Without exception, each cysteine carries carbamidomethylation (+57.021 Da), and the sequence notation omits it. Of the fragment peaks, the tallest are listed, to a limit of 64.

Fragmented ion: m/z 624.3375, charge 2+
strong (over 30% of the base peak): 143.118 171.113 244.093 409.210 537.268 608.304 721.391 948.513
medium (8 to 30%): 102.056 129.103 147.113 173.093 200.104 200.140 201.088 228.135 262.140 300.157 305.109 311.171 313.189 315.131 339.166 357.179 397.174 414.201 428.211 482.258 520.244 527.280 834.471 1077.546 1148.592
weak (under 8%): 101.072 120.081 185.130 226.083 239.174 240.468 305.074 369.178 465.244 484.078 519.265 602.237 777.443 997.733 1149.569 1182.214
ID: VAENILAQFDK
Estimated probability: 99%
Alternatives: none found
Modified residues: none | Molecular formula: C56H90N14O18 | Intensity explained: 89% | Bonds covered: 10 of 10 | Protein: Mitochondrial phosphate carrier protein (SMACR_01187, A0A8S8ZVT5) | Location: 199-209
Peak annotations:
* 147.11 = y1
* 262.14 = y2
* 409.21 = y3
* 537.27 = y4
* 608.30 = y5
* 721.39 = y6
* 834.47 = y7
* 948.51 = y8
* 1077.55 = y9
* 1148.59 = y10
* 171.11 = b2
* 300.16 = b3
* 414.20 = b4
* 527.28 = b5
* 129.10 = y1-H2O
* 519.27 = y4-H2O
* 520.24 = y4-NH3
* 397.17 = b4-NH3
* 143.12 = a2
* 173.09 = internal-AE-CO
* 185.13 = internal-LA
* 200.10 = internal-AQ
* 200.14 = internal-NI-CO
* 201.09 = internal-AE
* 226.08 = internal-EN-H2O
* 228.14 = internal-NI
* 244.09 = internal-EN
* 313.19 = internal-LAQ
* 315.13 = internal-AEN
* 339.17 = internal-ENI-H2O
* 357.18 = internal-ENI
* 428.21 = internal-AENI
* 101.07 = immonium Q
* 102.06 = immonium E
* 120.08 = immonium F

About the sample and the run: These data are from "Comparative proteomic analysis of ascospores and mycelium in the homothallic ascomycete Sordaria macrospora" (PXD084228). The sample was prepared from Sordaria macrospora. The study compares the proteomes of wild-type Sordaria macrospora sexual spores (ascospores) and vegetative mycelium to understand spore stress resistance. Three biological replicates per stage were analysed by label-free quantitative LC-MS after gel fractionation of each sample. Digestion enzyme: trypsin. Fragmentation was carried out by HCD, with Q Exactive HF as the instrument.